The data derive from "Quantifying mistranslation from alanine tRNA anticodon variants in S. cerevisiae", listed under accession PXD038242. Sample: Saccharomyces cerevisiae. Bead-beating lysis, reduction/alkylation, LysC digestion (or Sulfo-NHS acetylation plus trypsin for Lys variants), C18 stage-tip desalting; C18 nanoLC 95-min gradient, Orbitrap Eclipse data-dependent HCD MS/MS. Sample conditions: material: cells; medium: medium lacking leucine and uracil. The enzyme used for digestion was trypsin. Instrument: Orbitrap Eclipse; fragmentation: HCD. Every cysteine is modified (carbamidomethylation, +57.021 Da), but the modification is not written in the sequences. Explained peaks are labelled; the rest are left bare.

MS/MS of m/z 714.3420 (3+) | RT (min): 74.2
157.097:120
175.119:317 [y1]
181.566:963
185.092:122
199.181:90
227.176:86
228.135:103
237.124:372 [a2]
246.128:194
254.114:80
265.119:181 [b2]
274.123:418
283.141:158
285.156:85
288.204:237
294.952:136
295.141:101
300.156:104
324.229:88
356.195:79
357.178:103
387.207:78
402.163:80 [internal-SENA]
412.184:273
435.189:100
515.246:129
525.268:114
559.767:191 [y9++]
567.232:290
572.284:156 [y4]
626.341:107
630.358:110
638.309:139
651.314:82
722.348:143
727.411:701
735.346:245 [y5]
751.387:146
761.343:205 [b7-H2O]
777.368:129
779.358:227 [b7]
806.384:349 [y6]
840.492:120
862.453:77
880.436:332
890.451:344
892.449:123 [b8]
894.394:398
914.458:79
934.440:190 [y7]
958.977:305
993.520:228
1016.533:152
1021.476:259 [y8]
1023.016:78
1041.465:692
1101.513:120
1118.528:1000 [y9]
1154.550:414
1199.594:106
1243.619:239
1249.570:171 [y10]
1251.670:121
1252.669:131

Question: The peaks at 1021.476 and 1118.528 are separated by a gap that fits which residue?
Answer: With a residue mass of 97.053, proline (P) matches the gap of 97.052.

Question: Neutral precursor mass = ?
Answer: The value is 2140.004 Da, the product of (m/z − 1.00728) and 3.

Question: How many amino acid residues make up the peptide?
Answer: It has 18 residues.

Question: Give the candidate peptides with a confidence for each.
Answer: TYISENALMPSQAYSYFR
Chance of being right: 99%

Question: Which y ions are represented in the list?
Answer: y1, y4, y5, y6, y7, y8, y9 and y10.

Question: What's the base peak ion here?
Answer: What appears at m/z 1118.528 is y9, namely the last 9 residues (PSQAYSYFR), charge 1+.